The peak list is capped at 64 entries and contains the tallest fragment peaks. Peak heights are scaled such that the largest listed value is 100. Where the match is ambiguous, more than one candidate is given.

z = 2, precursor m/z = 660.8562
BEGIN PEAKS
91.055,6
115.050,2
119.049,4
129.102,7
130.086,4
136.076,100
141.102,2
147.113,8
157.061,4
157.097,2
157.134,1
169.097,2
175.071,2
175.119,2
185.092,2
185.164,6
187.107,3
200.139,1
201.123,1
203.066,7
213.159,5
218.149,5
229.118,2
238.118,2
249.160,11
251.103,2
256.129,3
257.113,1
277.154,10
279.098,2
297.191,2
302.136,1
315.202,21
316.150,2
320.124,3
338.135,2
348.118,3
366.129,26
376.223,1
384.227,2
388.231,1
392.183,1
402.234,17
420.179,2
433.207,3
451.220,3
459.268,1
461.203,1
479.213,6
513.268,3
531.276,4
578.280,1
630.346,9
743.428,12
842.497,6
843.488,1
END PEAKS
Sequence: SDYLVIVESPAK
Match confidence: 99%
Close rivals: -
Modifications: none; Calculated monoisotopic mass: 1319.6973 Da; Error: +0.4 ppm; Matched intensity: 90%; Cleavages seen: 10 of 11; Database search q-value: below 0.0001; From protein: DNA topoisomerase 1 (topA, A0A0B6A6X2); Location: 2-13; Protein's organism: Priestia megaterium; Stretches of unproven order: S1-D2
Assignments: 129.102: y1-H2O+ | 130.086: y1-NH3+ | 136.076: imm. Y | 141.102: internal PA-CO | 147.113: y1+ | 157.097: internal SP-CO | 169.097: internal PA | 175.071: a2+ | 185.092: internal SP | 185.164: internal LV-CO | 200.139: y2-H2O+ | 201.123: y2-NH3+ | 203.066: b2+ | 213.159: internal LV | 218.149: y2+ | 229.118: internal VE | 238.118: internal SPA-H2O | 249.160: internal YL-CO | 251.103: internal DY-CO | 256.129: internal SPA | 277.154: internal YL | 279.098: internal DY | 297.191: y3-H2O+ | 315.202: y3+ | 316.150: internal VES | 338.135: a3+ | 348.118: b3-H2O+ | 366.129: b3+ | 376.223: internal YLV | 384.227: y4-H2O+ | 392.183: internal DYL | 402.234: y4+ | 451.220: a4+ | 461.203: b4-H2O+ | 479.213: b4+ | 513.268: y5-H2O+ | 531.276: y5+ | 578.280: b5+ | 630.346: y6+ | 743.428: y7+ | 842.497: y8+

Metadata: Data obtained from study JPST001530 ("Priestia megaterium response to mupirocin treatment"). Sample origin: Priestia megaterium NBRC 15308 = ATCC 14581. Conditions of this sample: strain: NBRC 15308 (ATCC 14581). The sample was digested using trypsin. The instrument used was Q Exactive.